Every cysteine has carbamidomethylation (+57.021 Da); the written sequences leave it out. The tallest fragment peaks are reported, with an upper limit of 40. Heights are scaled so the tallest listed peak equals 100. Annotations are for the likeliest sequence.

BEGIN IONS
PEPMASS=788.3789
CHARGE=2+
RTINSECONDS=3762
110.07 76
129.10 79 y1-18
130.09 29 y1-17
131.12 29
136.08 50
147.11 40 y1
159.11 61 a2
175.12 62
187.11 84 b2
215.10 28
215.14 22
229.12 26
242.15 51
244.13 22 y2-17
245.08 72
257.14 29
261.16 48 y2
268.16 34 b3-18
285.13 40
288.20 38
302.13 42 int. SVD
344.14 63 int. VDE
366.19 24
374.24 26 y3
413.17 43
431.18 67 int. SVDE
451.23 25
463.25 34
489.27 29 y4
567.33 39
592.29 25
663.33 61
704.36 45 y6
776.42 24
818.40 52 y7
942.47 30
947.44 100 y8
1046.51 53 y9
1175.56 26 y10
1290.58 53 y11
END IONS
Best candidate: VSVDEVENSQDLNK
Chance of being right: 0.99
Modifications: none
Calculated monoisotopic mass: 1574.7424 Da
Intensity explained: 54%
Bonds covered: 11 of 13

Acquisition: Organism: Schistosoma mansoni. Sample conditions: material: male posterior third (back end); time: adult, 45 days after mouse infection; sex: male. Enzyme: trypsin.